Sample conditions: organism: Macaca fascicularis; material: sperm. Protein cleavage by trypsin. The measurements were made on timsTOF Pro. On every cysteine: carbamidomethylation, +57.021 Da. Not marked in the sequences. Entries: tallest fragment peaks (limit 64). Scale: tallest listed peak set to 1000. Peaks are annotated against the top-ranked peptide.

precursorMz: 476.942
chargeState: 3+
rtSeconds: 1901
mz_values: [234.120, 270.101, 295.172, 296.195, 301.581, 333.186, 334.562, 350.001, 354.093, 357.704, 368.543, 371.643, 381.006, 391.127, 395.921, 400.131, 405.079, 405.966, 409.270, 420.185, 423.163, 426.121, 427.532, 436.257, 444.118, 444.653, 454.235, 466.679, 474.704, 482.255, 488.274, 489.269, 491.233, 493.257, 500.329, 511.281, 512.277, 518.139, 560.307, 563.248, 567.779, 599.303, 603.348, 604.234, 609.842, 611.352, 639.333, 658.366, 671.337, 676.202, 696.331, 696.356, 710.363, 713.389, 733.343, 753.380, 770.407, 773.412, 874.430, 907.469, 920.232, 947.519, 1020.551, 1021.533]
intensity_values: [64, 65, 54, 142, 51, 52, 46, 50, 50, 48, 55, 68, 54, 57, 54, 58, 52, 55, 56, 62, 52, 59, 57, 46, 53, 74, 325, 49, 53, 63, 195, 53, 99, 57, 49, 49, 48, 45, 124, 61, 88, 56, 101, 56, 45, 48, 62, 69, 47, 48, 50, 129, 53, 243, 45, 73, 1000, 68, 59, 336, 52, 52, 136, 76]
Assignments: 488.274 = y4 | 713.389 = y6 +PQ | 770.407 = y7 +G | 907.469 = y8 +H | 454.235 = y8^2 | 1020.551 = y9 +L | 560.307 = y10^2 +V | 609.842 = y11^2 +V | 658.366 = y12^2 +P | 409.270 = b4 | 599.303 = y5-NH3 | 696.356 = y6-NH3 | 753.380 = y7-NH3 | 296.195 = int PVV
Possible sequences:
- LPVVLHGPQALER (confidence 0.99)
Modifications: none | Monoisotopic mass: 1427.8249 Da | Intensity explained: 51% | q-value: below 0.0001 | Precursor neutral mass: 1427.804 Da | Order not fixed by the main ion series: P8-Q9, A10-R13